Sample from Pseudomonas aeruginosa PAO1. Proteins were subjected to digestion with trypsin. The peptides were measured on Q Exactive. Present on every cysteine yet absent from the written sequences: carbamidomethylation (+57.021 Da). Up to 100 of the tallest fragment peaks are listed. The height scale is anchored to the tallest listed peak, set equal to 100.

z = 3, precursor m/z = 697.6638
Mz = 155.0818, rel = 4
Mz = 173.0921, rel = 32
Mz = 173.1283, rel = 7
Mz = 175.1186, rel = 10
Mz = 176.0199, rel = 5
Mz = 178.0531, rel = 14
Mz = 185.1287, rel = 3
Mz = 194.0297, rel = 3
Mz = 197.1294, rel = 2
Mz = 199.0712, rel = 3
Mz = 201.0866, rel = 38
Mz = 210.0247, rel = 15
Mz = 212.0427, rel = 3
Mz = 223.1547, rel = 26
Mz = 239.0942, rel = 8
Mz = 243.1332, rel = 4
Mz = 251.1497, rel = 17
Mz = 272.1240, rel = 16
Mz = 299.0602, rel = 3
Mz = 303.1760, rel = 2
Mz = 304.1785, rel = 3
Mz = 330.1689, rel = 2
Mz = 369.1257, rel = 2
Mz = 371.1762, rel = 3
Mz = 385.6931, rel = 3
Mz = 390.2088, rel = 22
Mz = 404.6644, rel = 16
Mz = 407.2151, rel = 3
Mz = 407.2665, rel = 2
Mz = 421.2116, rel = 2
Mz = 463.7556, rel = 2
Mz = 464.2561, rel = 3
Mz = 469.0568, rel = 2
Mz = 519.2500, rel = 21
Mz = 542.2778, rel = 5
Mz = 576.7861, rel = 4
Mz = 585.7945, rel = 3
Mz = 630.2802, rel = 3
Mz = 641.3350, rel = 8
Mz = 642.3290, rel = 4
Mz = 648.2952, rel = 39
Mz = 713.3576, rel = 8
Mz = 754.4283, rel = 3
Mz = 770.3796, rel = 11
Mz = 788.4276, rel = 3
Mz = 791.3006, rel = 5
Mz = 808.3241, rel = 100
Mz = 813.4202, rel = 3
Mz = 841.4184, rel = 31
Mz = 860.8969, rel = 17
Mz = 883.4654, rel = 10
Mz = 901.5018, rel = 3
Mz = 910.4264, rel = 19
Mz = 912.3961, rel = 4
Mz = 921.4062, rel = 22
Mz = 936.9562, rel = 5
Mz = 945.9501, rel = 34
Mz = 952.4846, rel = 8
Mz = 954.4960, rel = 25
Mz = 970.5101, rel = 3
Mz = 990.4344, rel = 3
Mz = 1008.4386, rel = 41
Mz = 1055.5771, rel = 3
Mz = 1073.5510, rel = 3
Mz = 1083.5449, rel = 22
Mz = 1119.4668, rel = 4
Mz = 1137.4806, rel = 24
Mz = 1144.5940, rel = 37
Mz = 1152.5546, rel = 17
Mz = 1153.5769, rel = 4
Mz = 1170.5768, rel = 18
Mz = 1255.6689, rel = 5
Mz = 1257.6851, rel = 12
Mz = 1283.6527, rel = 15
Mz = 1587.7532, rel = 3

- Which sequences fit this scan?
  AEAVDRQALESLCEESQR
Est. probability: 99%

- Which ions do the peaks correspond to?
  808.3241 = y(6) | 1008.4386 = y(8) | 648.2952 = y(5) | 201.0866 = b(2) | 945.9501 = y(16)^2+ | 173.0921 = a(2) | 841.4184 = b(8) | 954.4960 = b(9) | 1137.4806 = y(9) | 390.2088 = y(3) | 1083.5449 = b(10) | 921.4062 = y(7) | 519.2500 = y(4) | 910.4264 = y(15)^2+ | 1170.5768 = b(11) | 1152.5546 = b(11)-18 | 860.8969 = y(14)^2+ | 272.1240 = b(3) | 404.6644 = y(6)^2+ | 1283.6527 = b(12) | 770.3796 = b(7) | 175.1186 = y(1) | 791.3006 = y(6)-17 | 936.9562 = y(16)-18^2+ | 1255.6689 = a(12) | 542.2778 = b(10)^2+ | 243.1332 = int LE | 1119.4668 = y(9)-18 | 642.3290 = b(6) | 576.7861 = b(11)-18^2+ | 813.4202 = a(8) | 585.7945 = b(11)^2+ | 990.4344 = y(8)-18 | 1587.7532 = y(13)-18 | 385.6931 = b(7)^2+ | 185.1287 = int AL | 630.2802 = y(5)-18 | 421.2116 = b(8)^2+ | 303.1760 = y(2)

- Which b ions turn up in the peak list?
  b2, b3, b6, b7, b8, b9, b10, b11 and b12.

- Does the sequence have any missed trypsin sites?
  1, C-terminal to R6.